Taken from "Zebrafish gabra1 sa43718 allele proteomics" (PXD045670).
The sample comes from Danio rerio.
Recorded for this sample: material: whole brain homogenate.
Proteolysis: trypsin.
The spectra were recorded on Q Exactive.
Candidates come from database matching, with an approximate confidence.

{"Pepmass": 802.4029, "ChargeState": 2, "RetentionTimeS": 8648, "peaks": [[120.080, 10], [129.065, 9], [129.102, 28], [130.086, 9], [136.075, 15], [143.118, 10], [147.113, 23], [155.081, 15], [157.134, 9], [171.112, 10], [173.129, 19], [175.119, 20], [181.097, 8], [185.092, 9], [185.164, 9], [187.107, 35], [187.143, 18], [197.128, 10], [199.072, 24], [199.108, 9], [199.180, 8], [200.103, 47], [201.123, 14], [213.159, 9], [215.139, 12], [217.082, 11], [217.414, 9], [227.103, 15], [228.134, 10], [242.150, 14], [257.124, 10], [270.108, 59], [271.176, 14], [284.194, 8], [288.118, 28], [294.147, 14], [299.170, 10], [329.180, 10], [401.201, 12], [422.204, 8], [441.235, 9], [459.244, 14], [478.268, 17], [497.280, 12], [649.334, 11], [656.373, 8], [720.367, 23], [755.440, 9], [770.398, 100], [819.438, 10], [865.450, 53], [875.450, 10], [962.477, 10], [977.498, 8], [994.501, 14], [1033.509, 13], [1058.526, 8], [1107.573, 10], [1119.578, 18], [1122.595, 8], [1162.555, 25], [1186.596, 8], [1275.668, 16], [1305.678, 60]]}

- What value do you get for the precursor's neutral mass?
  1602.791 Da, obtained as 2 × (m/z − 1.00728).

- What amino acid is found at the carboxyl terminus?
  That is lysine (K).

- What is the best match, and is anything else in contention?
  {"DTAIQQQVANLQM(+15.99)K": "90%"}

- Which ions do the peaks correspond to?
  y1-H2O = 129.102, y1-NH3 = 130.086, y1 = 147.113, b2-H2O = 199.072, b2 = 217.082, b3-H2O = 270.108, b3 = 288.118, y2 = 294.147, int(QVA) = 299.170, b4 = 401.201, y3 = 422.204, y5 = 649.334, y6-CH4SO = 656.373, y6 = 720.367, y7-CH4SO = 755.440, y7 = 819.438, y9-NH3 = 1058.526, y10-NH3 = 1186.596

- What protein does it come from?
  Cytoplasmic dynein 1 heavy chain 1 (dync1h1, Q2LEK1), residues 1228 to 1241.

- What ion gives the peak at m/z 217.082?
  Ion: b2. m/z: 217.082. Corresponds to the first 2 residues (DT), charge 1+.

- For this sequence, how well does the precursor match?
  Theoretical m/z 802.4091; mass error -7.7 ppm.